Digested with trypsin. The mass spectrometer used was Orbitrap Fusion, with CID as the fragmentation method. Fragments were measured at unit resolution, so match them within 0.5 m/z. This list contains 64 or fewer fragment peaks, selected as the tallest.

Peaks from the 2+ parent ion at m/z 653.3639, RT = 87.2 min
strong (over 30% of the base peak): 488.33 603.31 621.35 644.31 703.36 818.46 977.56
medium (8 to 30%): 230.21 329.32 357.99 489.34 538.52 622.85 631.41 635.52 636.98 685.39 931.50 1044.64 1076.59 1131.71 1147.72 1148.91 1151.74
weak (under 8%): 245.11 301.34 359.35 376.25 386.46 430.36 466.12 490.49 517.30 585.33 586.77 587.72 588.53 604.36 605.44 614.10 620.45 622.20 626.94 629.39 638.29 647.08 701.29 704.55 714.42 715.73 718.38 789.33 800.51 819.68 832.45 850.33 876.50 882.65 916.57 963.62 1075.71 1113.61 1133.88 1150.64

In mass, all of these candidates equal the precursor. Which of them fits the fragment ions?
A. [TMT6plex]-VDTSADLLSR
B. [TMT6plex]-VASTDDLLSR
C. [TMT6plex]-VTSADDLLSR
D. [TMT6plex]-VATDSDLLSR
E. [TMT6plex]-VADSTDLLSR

Which one? C, [TMT6plex]-VTSADDLLSR. The b and y ion matches total 10 for A, 14 for B, 16 for C, 10 for D and 11 for E.

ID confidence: very high
Peak annotations:
| m/z | ion |
|---|---|
| 488.33 | y4 |
| 603.31 | y5 +D |
| 718.38 | y6 +D |
| 876.50 | y8 +SA |
| 977.56 | y9 +T |
| 329.32 | b1 +[TMT6plex]-V |
| 430.36 | b2 +T |
| 517.30 | b3 +S |
| 588.53 | b4 +A |
| 703.36 | b5 +D |
| 818.46 | b6 +D |
| 931.50 | b7 +L |
| 1044.64 | b8 +L |
| 1131.71 | b9 +S |
| 245.11 | y2-NH3 |
| 585.33 | y5-H2O |
| 701.29 | y6-NH3 |
| 685.39 | b5-H2O |
| 800.51 | b6-H2O |
| 1113.61 | b9-H2O |
| 301.34 | a1 |
| 644.31 | parent-H2O++ |
| 604.36 | y5 M+1 |
| 704.55 | b5 M+1 |